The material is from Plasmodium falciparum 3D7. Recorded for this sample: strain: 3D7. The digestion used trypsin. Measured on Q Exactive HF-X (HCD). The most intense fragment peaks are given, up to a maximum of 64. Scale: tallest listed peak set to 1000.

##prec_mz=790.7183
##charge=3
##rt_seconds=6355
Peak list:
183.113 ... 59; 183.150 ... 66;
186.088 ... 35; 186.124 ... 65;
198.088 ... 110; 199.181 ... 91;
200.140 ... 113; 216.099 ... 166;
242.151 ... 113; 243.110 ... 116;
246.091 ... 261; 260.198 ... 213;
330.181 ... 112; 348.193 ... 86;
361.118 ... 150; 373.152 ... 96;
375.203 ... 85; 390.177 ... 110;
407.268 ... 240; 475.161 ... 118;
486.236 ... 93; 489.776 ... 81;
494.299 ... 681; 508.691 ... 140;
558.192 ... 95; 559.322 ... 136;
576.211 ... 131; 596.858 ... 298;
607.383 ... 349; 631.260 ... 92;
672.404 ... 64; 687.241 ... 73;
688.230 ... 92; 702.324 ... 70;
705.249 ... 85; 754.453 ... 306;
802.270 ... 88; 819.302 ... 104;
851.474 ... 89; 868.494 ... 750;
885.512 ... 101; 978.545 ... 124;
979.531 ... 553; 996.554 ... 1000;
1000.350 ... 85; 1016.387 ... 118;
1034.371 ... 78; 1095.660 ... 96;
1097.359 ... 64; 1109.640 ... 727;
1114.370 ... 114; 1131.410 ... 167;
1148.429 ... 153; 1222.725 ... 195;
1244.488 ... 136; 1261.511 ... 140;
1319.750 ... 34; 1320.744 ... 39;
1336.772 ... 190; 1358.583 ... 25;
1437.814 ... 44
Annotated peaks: {"y2": 260.198, "y3": 407.268, "y4": 494.299, "y5": 607.383, "y6": 754.453, "y7": 868.494, "y8": 996.554, "y9": 1109.640, "y10": 1222.725, "y11": 1336.772, "y12": 1437.814, "b2": 246.091, "b3": 361.118, "b4": 475.161, "b5": 576.211, "b6": 705.249, "b7": 819.302, "b10": 1148.429, "b11": 1261.511, "y7-NH3": 851.474, "y8-H2O": 978.545, "y8-NH3": 979.531, "y8-H2O^2": 489.776, "y11-NH3": 1319.750, "b6-H2O": 687.241, "b6-NH3": 688.230, "b7-NH3": 802.270, "b9-H2O": 1016.387, "b10-NH3": 1131.410, "b11-NH3": 1244.488, "int(NT-H2O)": 198.088, "int(NT)": 216.099, "int(LQ)": 242.151, "int(QN)": 243.110, "int(FLS-H2O)": 330.181, "int(FLS)": 348.193, "int(NFL)": 375.203, "int(QNF)": 390.177, "y11-NH3 iso1": 1320.744}
Putative peptide: MNDNTENNTNLLQNFLSFIK
P(correct): 0.99
Mods: none
Chemical formula: C102H160N28O35S
Calculated monoisotopic mass: 2369.1322 Da
Protein's organism: Plasmodium falciparum
Observed mass: 2369.133 Da